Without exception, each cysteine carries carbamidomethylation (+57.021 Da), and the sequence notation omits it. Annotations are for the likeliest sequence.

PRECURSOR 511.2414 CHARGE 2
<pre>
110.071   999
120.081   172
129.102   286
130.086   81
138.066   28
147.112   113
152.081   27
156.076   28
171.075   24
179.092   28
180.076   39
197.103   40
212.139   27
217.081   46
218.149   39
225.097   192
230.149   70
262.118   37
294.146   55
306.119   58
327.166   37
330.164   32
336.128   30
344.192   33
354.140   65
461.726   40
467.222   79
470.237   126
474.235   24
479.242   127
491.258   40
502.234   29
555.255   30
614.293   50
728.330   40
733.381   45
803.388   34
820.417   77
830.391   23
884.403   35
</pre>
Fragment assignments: {"y1 +K": 147.112, "y2 +M[Oxidation]": 294.146, "y4 +FN": 555.255, "y7 +SEI": 884.403, "b2 +HS": 225.097, "b3 +E": 354.140, "b4 +I": 467.222, "b5 +F": 614.293, "b6 +N": 728.330, "y1-H2O": 129.102, "y1-NH3": 130.086, "y2-CH4SO": 230.149, "y3-CH4SO": 344.192, "y4-CH4SO": 491.258, "y6-CH4SO": 733.381, "y7-CH4SO": 820.417, "b3-H2O": 336.128, "a2": 197.103, "parent-CH4SO++": 479.242, "parent-H2O++": 502.234, "internal SE": 217.081, "internal FN": 262.118, "internal SEI": 330.164, "imm H": 110.071, "imm F": 120.081}
What it could be:
- HSEIFNM[Oxidation]K (confidence 50%)
- HSELFNM[Oxidation]K (confidence 50%)
These differ only by I and L, which have the same mass.
Observed mass: 1020.468 Da

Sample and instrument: The proteins underwent trypsin digestion. Measured on Q Exactive (HCD).